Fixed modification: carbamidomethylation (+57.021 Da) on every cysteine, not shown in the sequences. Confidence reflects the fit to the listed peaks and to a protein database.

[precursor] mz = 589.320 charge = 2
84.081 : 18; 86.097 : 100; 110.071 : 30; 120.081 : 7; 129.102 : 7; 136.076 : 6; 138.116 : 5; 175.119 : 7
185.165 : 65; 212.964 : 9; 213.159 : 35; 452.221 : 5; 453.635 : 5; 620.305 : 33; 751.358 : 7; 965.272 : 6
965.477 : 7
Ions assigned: 620.305 y6 | 965.477 y9 | 213.159 b2 | 129.102 y1-H2O | 185.165 a2 | 84.081 imm. K-NH3 | 86.097 imm. L/I
Best hit: VILTMPASMSK (90%)
Formula: C51H92N12O15S2
Theoretical neutral mass: 1176.6247 Da
Matched intensity: 75%
Order taken from the database: V1-I2, L3-M5, P6-K11

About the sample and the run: Organism(s): Microbacterium sp. LEw-1055. Recorded for this sample: strain: Viu22. The digest was prepared with trypsin. Instrument used: Q Exactive HF.